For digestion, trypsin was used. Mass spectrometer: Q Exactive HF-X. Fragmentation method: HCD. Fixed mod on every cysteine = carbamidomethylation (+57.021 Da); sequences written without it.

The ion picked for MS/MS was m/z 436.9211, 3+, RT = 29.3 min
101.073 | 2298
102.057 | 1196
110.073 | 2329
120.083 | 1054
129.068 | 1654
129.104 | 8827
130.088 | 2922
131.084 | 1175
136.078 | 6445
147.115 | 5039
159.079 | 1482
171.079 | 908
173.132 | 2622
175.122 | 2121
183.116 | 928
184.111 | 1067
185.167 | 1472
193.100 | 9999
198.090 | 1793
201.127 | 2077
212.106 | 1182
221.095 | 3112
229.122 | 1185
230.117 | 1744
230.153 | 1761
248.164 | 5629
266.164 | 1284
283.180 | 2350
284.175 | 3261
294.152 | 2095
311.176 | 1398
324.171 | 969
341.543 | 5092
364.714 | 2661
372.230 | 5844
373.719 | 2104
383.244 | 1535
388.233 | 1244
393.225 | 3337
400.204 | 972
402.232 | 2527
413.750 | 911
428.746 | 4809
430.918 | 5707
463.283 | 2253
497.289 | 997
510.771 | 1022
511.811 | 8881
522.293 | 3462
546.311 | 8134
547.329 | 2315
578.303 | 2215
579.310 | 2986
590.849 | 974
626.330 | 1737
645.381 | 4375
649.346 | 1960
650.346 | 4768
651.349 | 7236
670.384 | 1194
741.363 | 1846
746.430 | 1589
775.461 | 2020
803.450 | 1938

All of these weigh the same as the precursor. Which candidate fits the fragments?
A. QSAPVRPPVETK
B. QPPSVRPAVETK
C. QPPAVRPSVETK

A = QSAPVRPPVETK. b and y ions matched to peaks: 8 for A, 3 for B and 5 for C.

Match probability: 99%
Fragment annotation:
511.81  y9++
129.10  y1-H2O
430.92  prec-H2O+++
248.16  y2
341.54  y9+++
147.12  y1
522.29  b10-H2O++
130.09  y1-NH3
547.33  y10++
101.07  a1
463.28  y8++
198.09  b2-H2O
230.15  y2-H2O
102.06  imm E
670.38  y6
590.85  y11++
413.75  y7++